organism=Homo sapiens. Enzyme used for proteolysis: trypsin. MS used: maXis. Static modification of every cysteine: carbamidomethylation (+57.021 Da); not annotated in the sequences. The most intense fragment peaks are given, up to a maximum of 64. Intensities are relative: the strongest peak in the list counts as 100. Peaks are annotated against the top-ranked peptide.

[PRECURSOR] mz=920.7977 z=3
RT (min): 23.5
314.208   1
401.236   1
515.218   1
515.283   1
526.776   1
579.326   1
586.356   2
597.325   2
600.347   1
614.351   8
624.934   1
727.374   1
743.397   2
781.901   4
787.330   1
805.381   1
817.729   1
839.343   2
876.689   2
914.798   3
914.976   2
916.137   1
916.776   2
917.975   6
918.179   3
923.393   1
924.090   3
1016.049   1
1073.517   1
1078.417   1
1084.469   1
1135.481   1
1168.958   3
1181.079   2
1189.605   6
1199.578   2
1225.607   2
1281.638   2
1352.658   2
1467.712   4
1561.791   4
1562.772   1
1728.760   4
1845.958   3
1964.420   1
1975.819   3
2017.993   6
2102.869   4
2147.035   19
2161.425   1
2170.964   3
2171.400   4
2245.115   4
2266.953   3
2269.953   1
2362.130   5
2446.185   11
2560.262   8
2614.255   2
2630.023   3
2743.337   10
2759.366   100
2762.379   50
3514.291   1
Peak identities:
ion	m/z
y19	2147.035
b6	614.351
y23	2560.262
y18	2017.993
y13	1561.791
prec-H2O 3+	914.798
b24	2614.255
b6-NH3	597.325
y5	586.356
b7	743.397
b5	515.283
b3	314.208
b4	401.236
Possible peptides:
#1 SLLSNVEGDNAVPMQHN(deam)NRPTQPLK (very weak)
#2 SLLSNVEGDNAVPMQHNN(deam)RPTQPLK (very weak)
#3 SLLSNVEGDNAVPMQ(deam)HNNRPTQPLK (very weak)
The fragments leave the site open.